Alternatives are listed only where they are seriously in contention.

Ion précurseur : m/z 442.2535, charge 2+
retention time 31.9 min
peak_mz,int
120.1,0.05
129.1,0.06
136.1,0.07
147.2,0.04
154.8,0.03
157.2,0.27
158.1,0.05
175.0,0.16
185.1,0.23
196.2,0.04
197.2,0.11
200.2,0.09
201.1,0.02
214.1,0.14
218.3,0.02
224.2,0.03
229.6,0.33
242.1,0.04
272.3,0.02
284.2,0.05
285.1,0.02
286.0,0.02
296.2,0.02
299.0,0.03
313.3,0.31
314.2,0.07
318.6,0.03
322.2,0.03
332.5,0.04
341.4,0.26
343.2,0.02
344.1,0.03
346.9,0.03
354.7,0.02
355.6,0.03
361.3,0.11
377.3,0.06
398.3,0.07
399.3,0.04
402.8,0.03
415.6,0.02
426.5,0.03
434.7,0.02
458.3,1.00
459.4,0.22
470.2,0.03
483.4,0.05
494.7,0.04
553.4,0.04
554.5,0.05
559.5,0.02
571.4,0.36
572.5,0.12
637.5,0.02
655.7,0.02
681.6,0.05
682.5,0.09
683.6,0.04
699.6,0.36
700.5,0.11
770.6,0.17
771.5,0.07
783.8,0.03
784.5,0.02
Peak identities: {"175.0": "y1 +R", "361.3": "y3 +GE", "458.3": "y4 +P", "229.6": "y4++", "571.4": "y5 +L", "699.6": "y6 +Q", "770.6": "y7 +A", "185.1": "b2 +LA", "313.3": "b3 +Q", "553.4": "y5-H2O", "682.5": "y6-NH3", "341.4": "y6-H2O++", "296.2": "b3-NH3", "157.2": "a2 or y1-H2O", "459.4": "y4 isotope", "572.5": "y5 isotope", "683.6": "y6-NH3 isotope", "700.5": "y6 isotope", "771.5": "y7 isotope"}
Candidates:
#1 LAQLPGER (secure)
PTMs: none
Elemental formula: C38H66N12O12
Monoisotopic mass: 882.4923 Da
Mass error: +0.1 ppm
Share of listed intensity explained: 70%
Bonds covered: 6 of 7
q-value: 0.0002
Neutral mass: 882.492 Da

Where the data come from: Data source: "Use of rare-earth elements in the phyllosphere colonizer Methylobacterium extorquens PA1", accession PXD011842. The sample material stems from Methylorubrum extorquens PA1. The sample: strain: PA1; material: bacterial cells. The protease used was trypsin. The instrument was Orbitrap Fusion, and the fragmentation method was HCD. Expect fragment mass errors of up to 0.5 m/z.